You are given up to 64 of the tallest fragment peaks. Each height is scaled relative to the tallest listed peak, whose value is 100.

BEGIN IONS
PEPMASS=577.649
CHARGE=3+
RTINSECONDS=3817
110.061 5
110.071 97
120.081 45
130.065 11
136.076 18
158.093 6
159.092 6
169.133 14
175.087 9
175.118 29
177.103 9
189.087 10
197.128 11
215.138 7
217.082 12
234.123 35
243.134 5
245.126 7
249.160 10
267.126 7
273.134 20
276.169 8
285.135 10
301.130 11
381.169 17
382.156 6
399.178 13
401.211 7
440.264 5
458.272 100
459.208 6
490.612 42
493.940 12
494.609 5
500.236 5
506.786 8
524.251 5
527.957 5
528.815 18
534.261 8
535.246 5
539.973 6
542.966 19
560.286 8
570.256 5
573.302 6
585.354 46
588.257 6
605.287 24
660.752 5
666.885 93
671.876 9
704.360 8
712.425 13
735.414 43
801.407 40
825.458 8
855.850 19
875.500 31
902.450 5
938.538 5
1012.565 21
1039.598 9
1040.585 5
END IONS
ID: NFHYITILRDPVSR (prob. 99%)
Modifications: none
Chemical formula: C79H123N23O21
Calculated monoisotopic mass: 1729.9264 Da
Intensity explained: 65%
Bonds covered: 7 of 13
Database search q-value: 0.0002
Protein: Heparan-sulfate 6-O-sulfotransferase 2 (HS6ST2, Q96MM7)
Position in protein: 317-330
Organism: Homo sapiens
Observed mass: 1729.925 Da
Stretches of unproven order: N1-F2, T6-R9, P11-S13
Fragment annotation: 110.071 is Imm-H | 120.081 is Imm-F | 136.076 is Imm-Y | 158.093 is y1-NH3 | 169.133 is internal-PV-CO | 175.118 is y1 | 197.128 is internal-PV | 215.138 is internal-IT | 234.123 is a2 | 245.126 is y2-NH3 | 273.134 is internal-HY-CO | 285.135 is internal-FH | 301.130 is internal-HY | 381.169 is b3-H2O | 399.178 is b3 | 440.264 is y4-H2O | 458.272 is y4 | 490.612 is y12+++ | 528.815 is y9++ | 573.302 is y5 | 585.354 is y10++ | 666.885 is y11++ | 735.414 is y12++ | 825.458 is y7-NH3 | 938.538 is y8-NH3 | 1039.598 is y9-NH3
Further peaks fit a co-eluting peptide: SELEEQLTPVAEETR [z=3] - 217.082 is b2 | 276.169 is y2 | 459.208 is b4 | 605.287 is y5 | 704.360 is y6 | 801.407 is y7

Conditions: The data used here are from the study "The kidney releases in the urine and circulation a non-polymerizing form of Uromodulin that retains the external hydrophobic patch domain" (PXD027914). The sample was taken from Homo sapiens. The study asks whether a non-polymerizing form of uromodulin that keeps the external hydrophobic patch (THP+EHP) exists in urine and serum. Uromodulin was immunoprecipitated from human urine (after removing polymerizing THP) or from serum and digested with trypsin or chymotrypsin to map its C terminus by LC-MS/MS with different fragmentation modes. The sample: material: urine; method: Orbitrap Exploris 480, FAIMS 3 compensation voltages, 180 min gradient. Enzyme: trypsin. The spectra were recorded with HCD fragmentation.